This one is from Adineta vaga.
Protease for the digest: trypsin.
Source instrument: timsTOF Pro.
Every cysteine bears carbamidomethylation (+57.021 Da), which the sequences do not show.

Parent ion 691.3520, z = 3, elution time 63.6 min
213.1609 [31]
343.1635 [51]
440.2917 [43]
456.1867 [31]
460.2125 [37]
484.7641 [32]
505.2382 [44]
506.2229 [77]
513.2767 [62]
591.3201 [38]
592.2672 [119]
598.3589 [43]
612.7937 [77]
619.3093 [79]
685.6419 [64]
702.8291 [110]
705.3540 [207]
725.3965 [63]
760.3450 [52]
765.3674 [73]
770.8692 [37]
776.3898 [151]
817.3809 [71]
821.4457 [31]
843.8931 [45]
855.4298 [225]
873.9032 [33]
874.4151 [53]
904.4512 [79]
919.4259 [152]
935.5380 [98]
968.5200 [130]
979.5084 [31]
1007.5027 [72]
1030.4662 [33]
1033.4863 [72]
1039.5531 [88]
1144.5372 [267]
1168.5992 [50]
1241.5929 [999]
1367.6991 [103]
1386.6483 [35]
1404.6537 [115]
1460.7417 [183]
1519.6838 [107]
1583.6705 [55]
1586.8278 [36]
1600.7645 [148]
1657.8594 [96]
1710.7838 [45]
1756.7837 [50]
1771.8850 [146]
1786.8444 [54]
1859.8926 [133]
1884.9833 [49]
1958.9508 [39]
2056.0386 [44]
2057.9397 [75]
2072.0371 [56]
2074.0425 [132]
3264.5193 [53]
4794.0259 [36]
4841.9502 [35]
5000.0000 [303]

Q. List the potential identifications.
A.
* IVINLDYPPQTEDYVHR (99%)

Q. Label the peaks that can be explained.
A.
- b2, 213.1609
- int(NLD), 343.1635
- b4, 440.2917
- y7^2, 460.2125
- int(NLDY), 506.2229
- y10-NH3^2, 612.7937
- y11^2, 702.8291
- y12^2, 760.3450
- y14^2, 873.9032
- y7, 919.4259
- y8-NH3, 1030.4662
- y9, 1144.5372
- y10, 1241.5929
- y11-H2O, 1386.6483
- y11, 1404.6537
- y12, 1519.6838
- y15, 1859.8926
- y16, 1958.9508
- precursor, 2072.0371

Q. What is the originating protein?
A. RNA helicase (OKA104_LOCUS7412, A0A818PBY6, Adineta steineri), residues 408 to 424 (shared; other genes: 4).

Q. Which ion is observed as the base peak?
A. m/z 1241.5929: y10, the last 10 residues (PPQTEDYVHR), charge 1+.

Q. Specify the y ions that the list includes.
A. y7, y9, y10, y11, y12, y14, y15 and y16.

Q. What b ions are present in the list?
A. b2 and b4.